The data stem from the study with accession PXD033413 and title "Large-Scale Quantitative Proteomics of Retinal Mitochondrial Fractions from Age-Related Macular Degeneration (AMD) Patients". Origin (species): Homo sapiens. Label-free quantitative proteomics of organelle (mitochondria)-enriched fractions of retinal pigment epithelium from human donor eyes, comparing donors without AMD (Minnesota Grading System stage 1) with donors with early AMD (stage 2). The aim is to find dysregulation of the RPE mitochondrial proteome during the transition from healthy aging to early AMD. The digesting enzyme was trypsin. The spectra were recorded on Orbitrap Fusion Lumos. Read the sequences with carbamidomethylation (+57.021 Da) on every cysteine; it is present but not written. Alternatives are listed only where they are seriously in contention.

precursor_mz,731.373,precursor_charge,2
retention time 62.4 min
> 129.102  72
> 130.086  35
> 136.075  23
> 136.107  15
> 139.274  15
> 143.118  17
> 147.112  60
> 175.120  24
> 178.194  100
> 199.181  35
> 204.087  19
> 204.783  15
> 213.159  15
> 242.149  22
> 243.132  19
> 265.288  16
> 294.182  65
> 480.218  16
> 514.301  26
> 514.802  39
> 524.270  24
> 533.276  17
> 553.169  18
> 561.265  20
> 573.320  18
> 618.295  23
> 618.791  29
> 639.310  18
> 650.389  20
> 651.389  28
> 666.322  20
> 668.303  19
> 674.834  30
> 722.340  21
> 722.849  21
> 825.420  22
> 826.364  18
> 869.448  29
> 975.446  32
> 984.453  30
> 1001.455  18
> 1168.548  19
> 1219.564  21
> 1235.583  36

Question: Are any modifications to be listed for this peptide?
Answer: Nope.

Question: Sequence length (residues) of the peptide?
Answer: 12 amino acid residues.

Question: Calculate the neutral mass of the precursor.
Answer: Mass (neutral) 1460.731 Da, computed as (m/z − 1.00728) × 2.

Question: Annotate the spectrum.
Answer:
y1 147.112
y2 294.182
y4 524.270
y7 869.448
y8 984.453
y9(2+) 561.265
y10 1235.583
y10(2+) 618.295
y11(2+) 674.834
b10 1168.548
y1-18 129.102
y1-17 130.086
y11-17(2+) 666.322
a2 199.181
p-17(2+) 722.849
internal LNHD 480.218
y10(2+) M+1 618.791

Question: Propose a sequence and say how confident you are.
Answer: ILNHDMTLTEFK [almost certain, 99%]

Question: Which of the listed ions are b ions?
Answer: b10.

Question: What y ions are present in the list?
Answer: y1, y2, y4, y7, y8, y9, y10 and y11.

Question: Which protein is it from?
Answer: Heme A synthase COX15 (COX15, Q7KZN9), residues 132 to 143.